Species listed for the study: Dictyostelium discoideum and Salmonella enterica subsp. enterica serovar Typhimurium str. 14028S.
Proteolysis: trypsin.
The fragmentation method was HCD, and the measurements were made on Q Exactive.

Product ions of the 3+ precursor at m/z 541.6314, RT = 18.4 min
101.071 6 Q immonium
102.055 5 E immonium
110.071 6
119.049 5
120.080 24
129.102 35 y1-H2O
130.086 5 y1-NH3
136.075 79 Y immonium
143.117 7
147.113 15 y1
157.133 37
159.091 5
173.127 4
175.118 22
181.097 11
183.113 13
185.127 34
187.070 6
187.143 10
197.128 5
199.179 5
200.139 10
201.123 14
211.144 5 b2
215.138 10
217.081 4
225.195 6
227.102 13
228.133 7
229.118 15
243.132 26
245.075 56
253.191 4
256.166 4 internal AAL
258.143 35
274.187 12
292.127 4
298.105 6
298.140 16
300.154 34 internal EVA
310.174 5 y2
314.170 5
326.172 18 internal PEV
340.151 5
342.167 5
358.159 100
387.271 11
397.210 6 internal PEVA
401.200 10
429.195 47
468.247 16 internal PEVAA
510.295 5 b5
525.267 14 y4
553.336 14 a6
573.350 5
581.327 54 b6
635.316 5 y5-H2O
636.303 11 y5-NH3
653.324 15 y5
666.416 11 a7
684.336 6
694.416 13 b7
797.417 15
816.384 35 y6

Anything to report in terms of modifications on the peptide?
No modification to report.

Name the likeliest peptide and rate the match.
1) LPEVAALIYQNTYK (99%)

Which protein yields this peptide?
Citrate synthase, mitochondrial (cs, Q553V1, Dictyostelium discoideum), residues 200 to 213.